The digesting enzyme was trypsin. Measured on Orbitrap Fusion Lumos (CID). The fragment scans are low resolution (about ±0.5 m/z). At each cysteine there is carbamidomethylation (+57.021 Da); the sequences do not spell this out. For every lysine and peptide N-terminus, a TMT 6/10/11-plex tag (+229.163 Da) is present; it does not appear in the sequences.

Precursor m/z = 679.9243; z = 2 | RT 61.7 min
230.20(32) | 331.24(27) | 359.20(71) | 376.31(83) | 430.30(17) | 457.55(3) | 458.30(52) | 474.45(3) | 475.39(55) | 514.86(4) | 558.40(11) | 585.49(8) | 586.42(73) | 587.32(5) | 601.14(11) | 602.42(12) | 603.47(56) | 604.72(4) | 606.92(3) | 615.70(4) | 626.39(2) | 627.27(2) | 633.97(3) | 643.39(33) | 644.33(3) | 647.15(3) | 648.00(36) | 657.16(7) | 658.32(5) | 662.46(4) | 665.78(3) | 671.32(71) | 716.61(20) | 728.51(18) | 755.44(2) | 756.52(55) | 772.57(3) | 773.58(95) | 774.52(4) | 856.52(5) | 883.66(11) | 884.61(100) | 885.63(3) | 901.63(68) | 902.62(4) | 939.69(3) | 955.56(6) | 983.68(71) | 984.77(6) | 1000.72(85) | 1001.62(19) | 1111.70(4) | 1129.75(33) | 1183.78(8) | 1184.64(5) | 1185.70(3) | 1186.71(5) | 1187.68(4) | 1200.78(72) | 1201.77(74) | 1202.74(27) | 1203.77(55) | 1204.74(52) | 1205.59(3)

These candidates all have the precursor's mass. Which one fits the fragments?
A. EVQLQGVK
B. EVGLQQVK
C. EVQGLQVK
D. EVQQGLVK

Candidate C.

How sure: firm
Peak identities:
b6: 884.61
y5: 773.58
y7: 1000.72
y1: 376.31
b3: 586.42
b1: 359.20
b7: 983.68
p-H2O++: 671.32
y6: 901.63
y3: 603.47
b5: 756.52
y2: 475.39
b2: 458.30
b4: 643.39
a1: 331.24
y4: 716.61
y7 13C: 1001.62
a5: 728.51
a2: 430.30
y6-H2O: 883.66
a3: 558.40
y3-H2O: 585.49
b7 13C: 984.77
b3 13C: 587.32
y6 13C: 902.62
y5 13C: 774.52
b4 13C: 644.33
b6 13C: 885.63
b4-NH3: 626.39